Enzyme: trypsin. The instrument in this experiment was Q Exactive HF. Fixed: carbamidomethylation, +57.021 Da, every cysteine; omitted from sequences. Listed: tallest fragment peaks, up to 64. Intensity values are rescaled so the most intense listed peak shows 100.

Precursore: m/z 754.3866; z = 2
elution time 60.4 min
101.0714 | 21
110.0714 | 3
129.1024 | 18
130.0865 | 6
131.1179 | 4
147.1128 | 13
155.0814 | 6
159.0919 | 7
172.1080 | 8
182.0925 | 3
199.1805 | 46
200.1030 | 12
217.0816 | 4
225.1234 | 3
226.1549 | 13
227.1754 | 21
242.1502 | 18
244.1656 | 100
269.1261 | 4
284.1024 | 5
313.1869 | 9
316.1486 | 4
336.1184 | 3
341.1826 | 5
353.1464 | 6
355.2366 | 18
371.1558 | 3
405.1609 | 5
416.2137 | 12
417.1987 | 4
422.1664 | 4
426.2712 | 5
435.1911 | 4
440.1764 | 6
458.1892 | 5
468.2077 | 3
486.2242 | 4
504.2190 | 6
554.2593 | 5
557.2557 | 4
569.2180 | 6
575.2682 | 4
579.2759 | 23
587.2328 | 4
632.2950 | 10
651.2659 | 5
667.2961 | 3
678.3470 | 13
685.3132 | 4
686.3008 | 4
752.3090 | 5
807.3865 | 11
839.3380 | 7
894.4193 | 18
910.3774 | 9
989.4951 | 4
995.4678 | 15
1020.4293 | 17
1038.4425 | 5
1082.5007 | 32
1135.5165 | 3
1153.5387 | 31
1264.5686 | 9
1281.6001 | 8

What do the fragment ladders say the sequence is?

Precursor m/z 754.3866 at 2+ works out to 1506.759 Da neutral mass.

y ladder, starting at 19.018 for water plus a proton, read from the C-terminus:
y1 147.1128: +128.0950 = K
y2 244.1656: +97.0528 = P
y4 416.2137: +172.0481 = a mass that would fit D + G
y5 579.2759: +163.0622 = Y
y6 678.3470: +99.0711 = V
y7 807.3865: +129.0395 = E
y8 894.4193: +87.0328 = S
y9 995.4678: +101.0485 = T
y10 1082.5007: +87.0329 = S
y11 1153.5387: +71.0380 = A
y12 1281.6001: +128.0614 = Q
MH+ exceeds the last y ion by 226.17, corresponding to tentatively L/I + L/I

In the b series, reading runs from the N-terminus and begins at a proton (1.007):
b2 227.1754: +226.1681 = tentatively L/I + L/I
b3 355.2366: +128.0612 = Q
b4 426.2712: +71.0346 = A

The steps fix {226.1681}QASTSEVY{172.0481}PK, where a mass stands for residues that they leave open.

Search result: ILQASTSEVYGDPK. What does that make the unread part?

226.1681: IL, 226.168 by calculation
172.0481: GD, 172.048 by calculation
Its calculated mass is 1506.757 Da, and the precursor gives 1506.759.

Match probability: 99%
Fragment ions:
101.0714  immonium Q
129.1024  y1-H2O
130.0865  y1-NH3
147.1128  y1
172.1080  QA-CO internal
199.1805  a2
200.1030  QA internal
217.0816  SE internal
226.1549  y2-H2O
227.1754  b2
242.1502  LQ internal
244.1656  y2
313.1869  LQA internal
316.1486  SEV internal
336.1184  YGD internal
341.1826  y3-H2O
355.2366  b3
405.1609  STSE internal
416.2137  y4
417.1987  TSEV internal
426.2712  b4
435.1911  VYGD internal
579.2759  y5
632.2950  y12-H2O++
678.3470  y6
807.3865  y7
894.4193  y8
995.4678  y9
1082.5007  y10
1135.5165  y11-H2O
1153.5387  y11
1264.5686  y12-NH3
1281.6001  y12